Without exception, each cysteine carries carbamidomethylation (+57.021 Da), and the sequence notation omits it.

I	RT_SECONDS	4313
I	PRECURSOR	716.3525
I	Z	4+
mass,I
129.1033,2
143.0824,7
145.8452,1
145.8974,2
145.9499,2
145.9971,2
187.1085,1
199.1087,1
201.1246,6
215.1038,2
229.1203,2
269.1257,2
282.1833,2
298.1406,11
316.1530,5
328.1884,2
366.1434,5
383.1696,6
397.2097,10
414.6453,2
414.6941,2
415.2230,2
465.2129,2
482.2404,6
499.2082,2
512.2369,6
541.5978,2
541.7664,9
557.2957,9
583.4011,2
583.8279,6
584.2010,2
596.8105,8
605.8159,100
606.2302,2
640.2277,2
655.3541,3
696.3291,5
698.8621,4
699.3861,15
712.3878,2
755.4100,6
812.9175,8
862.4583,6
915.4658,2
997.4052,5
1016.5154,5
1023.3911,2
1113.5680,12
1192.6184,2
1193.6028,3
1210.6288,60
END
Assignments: none made
Proposed peptide: no peptide assigned
Neutral mass: 2861.381 Da

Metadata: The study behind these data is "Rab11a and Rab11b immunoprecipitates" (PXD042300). Taxon: Homo sapiens. Experimental condition: strain: HEK293T; material: cell lysate immunoprecipitate; genotype: transient overexpression of 3xFLAG-RAB11B; treatment: pull-down bait: FLAG-RAB11B; extract: anti-FLAG M2 immunoprecipitate, SDS-PAGE in-gel trypsin digest. Proteins were digested with trypsin. Which instrument and fragmentation? Q Exactive HF and HCD.